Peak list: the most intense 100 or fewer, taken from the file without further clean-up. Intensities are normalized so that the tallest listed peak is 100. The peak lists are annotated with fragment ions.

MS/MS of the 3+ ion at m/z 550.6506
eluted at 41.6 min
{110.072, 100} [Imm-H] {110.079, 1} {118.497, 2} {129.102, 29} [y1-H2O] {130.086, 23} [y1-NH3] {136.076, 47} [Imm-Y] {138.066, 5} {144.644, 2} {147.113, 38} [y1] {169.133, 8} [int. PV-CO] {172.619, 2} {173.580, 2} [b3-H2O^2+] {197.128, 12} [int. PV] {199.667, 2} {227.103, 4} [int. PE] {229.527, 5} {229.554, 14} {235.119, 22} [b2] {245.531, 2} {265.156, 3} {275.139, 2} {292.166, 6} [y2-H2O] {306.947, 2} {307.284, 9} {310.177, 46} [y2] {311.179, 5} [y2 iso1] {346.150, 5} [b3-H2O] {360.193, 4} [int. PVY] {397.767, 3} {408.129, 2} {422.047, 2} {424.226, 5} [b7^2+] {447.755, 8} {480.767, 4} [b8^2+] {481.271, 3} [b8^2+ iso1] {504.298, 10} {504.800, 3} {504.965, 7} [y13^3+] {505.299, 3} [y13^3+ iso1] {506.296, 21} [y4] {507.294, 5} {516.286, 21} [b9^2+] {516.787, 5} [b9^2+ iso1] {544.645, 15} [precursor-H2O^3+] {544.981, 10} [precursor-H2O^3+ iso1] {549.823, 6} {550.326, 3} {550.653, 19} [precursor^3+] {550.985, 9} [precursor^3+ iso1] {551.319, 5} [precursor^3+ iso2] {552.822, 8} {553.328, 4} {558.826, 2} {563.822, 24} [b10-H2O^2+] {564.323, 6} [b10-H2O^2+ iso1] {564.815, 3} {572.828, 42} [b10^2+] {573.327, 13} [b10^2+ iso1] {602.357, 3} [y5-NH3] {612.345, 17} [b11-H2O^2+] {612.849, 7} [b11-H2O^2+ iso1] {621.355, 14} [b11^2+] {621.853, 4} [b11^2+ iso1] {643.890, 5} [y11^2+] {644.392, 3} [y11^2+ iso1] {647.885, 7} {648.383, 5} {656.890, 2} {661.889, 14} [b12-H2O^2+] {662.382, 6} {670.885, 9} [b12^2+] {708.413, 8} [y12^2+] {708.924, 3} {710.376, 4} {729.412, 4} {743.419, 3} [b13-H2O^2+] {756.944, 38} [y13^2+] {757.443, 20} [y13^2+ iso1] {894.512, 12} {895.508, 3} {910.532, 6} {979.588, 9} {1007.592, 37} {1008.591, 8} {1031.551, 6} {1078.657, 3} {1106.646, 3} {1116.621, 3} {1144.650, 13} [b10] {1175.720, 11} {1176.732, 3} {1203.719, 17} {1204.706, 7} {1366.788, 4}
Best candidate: HPELVRDIALPVYK
Posterior probability: 99%
Molecular formula: C77H124N20O20
Precursor error: -0.1 ppm
Intensity explained: 72%
Bond coverage: 10 of 13
Measured neutral mass: 1648.930 Da
Termini: one end was not made by the enzyme
Order not fixed by the main ion series: L4-D7

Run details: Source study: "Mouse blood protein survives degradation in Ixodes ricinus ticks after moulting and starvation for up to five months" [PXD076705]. The sample under study is from Ixodes ricinus. Sample conditions: material: whole tick protein extract (pooled ticks). Proteolysis was carried out with trypsin. Tandem mass spectra were obtained on Q Exactive HF by means of HCD fragmentation.